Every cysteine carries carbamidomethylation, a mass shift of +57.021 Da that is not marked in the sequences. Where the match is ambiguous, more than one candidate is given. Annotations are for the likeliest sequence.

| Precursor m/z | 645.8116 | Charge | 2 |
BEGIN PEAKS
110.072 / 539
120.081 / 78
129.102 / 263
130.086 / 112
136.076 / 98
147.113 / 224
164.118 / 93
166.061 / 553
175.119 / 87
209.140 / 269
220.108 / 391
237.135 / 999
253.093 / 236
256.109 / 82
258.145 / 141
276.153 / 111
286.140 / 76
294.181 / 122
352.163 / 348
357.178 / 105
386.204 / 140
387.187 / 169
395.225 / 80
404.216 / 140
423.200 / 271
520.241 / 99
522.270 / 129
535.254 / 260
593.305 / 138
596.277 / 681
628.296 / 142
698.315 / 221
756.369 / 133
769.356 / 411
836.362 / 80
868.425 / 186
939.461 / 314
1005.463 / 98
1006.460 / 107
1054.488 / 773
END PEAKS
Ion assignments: b2 at 237.135; y9 at 1054.488; y10^2 at 596.277; imm. H at 110.072; y6 at 769.356; b3 at 352.163; y8 at 939.461; b4 at 423.200; a2 at 209.140; y1-H2O at 129.102; y4 at 535.254; internal-HD at 253.093; y1 at 147.113; y5 at 698.315; y7 at 868.425; y3-NH3 at 387.187; y2-H2O at 258.145; y3-H2O at 386.204; y3 at 404.216; b6 at 593.305; b7 at 756.369; b5 at 522.270; y1-NH3 at 130.086; y2 at 276.153; internal-DAVA at 357.178; imm. Y at 136.076; internal-DAV at 286.140
Interpretation: VHDAVAYMQEK
Probability: 99%
Modifications: none
Chemical formula: C56H87N15O18S
Calculated mass: 1289.6074 Da
Error: +0.9 ppm
Matched intensity: 79%
Bonds covered: 10 of 10
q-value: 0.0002

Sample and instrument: The sample derives from Segatella baroniae B14. Recorded for this sample: strain: B14; material: cells; medium: M2-B. Digestion of the proteins employed trypsin. Setup: Q Exactive HF, HCD.